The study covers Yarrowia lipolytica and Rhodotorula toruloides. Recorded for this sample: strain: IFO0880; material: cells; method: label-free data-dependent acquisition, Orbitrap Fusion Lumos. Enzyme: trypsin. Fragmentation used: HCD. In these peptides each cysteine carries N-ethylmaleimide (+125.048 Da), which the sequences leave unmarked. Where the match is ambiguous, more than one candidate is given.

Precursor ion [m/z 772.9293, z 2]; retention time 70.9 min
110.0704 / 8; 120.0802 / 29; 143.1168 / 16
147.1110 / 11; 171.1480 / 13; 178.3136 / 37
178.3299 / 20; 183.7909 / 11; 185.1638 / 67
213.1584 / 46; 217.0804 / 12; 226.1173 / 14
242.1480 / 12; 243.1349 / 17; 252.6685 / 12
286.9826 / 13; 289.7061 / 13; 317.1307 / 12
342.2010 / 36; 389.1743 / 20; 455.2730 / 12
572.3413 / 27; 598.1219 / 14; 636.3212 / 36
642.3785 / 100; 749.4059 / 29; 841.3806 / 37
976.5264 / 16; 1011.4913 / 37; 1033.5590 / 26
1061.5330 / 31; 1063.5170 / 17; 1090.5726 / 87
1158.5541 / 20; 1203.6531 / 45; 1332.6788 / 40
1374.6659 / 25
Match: VIELGGQVLSLSDSK, 99%
Modified residues: none
Chemical formula: C67H117N17O24
Precursor error: -1.1 ppm
Backbone bonds with an ion: 8 of 14
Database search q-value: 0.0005
Fragment annotation:
y1 147.11
a2 185.16
b2 213.16
int IE 243.13
b3 342.20
y6 636.32
y7 749.41
y9 976.53
y10 1033.56
y11 1090.57
y12 1203.65
y13 1332.68